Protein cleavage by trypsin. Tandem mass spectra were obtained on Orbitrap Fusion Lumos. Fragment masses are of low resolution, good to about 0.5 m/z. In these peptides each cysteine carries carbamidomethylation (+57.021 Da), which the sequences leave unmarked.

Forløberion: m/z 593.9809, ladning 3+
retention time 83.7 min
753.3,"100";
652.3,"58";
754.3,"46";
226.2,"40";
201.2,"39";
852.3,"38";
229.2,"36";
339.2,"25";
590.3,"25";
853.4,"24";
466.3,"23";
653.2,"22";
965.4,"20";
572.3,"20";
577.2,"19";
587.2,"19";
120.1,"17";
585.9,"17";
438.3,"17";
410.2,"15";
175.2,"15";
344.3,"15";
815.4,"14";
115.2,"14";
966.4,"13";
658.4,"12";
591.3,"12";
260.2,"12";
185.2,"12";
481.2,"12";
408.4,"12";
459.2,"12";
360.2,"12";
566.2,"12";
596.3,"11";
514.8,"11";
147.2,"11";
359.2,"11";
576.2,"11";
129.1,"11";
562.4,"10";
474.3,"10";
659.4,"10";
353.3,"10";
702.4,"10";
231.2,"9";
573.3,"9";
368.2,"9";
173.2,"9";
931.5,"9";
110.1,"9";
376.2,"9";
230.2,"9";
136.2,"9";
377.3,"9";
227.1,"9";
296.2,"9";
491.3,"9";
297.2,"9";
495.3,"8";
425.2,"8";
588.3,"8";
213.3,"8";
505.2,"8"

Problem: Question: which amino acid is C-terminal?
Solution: That is arginine (R).

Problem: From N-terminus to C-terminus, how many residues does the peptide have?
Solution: 15 residues long.

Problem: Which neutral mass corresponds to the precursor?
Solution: M = (m/z − 1.00728) × 3 = 1778.921 Da.

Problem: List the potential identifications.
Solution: VEFTLPQLVTGEYQR
Assignment confidence: very high

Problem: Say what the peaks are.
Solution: 175.2 is y(1), 466.3 is y(3), 652.3 is y(5), 753.3 is y(6), 852.3 is y(7), 965.4 is y(8), 596.3 is y(10)++, 229.2 is b(2), 376.2 is b(3), 590.3 is b(5), 815.4 is b(7), 408.4 is b(7)++, 577.2 is y(4)-H2O, 459.2 is b(4)-H2O, 572.3 is b(5)-H2O, 201.2 is a(2), 120.1 is F immonium, 573.3 is b(5)-H2O isotope, 591.3 is b(5) isotope, 653.2 is y(5) isotope, 754.3 is y(6) isotope, 853.4 is y(7) isotope, 966.4 is y(8) isotope